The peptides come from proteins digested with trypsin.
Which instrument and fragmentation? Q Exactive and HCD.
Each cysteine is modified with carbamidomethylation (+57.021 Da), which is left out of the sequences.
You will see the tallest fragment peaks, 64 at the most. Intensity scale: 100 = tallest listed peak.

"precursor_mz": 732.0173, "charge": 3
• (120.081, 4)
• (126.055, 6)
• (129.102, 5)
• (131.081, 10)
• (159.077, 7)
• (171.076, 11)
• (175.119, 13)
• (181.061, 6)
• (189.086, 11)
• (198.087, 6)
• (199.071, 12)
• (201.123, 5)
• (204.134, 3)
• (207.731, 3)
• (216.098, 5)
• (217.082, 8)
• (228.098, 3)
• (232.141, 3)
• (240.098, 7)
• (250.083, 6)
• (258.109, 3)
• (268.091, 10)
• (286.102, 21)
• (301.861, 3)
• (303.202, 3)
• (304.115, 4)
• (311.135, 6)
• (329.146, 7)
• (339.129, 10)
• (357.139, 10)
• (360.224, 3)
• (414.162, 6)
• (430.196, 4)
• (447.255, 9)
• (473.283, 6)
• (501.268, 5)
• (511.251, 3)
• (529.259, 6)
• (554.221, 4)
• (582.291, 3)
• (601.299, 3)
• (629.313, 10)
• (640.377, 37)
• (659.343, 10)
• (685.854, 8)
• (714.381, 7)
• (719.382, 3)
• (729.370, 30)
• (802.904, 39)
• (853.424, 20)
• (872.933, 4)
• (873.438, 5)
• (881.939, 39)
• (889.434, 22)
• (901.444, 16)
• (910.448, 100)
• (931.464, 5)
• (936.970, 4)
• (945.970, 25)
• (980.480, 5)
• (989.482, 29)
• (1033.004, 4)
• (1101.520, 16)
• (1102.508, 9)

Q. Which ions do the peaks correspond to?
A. 120.081 is imm F; 131.081 is int. SA-CO; 159.077 is int. SA; 175.119 is y1; 189.086 is a2; 198.087 is int. SAG-H2O; 199.071 is b2-H2O; 201.123 is int. SI; 216.098 is int. SAG; 217.082 is b2; 232.141 is y2; 240.098 is int. EQ-H2O; 258.109 is int. EQ; 286.102 is b3-H2O; 304.115 is b3; 357.139 is b4-H2O; 414.162 is b5-H2O; 473.283 is y4; 629.313 is y11^2+; 659.343 is y6; 685.854 is y12^2+; 729.370 is y13^2+; 802.904 is y14^2+; 853.424 is y15^2+; 872.933 is y16-H2O^2+; 873.438 is y16-H2O^2+ 13C; 881.939 is y16^2+; 889.434 is y8; 901.444 is y17-H2O^2+; 910.448 is y17^2+; 936.970 is y18-H2O^2+; 945.970 is y18^2+; 980.480 is y19-H2O^2+; 989.482 is y19^2+; 1033.004 is y20^2+; 1101.520 is y10

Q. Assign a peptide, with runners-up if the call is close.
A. ESSAGGTFSIRPDTEGEQLGR
Match confidence: 0.99

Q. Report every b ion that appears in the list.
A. b2 and b3.

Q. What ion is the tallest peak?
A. Assignment for m/z 910.448: y17^2+, i.e. the last 17 residues (GGTFSIRPDTEGEQLGR), charge 2+.

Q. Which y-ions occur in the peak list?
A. y1, y2, y4, y6, y8, y10, y11, y12, y13, y14, y15, y16, y17, y18, y19 and y20.

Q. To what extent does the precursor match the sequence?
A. +0.1 ppm, based on a calculated m/z of 732.0172.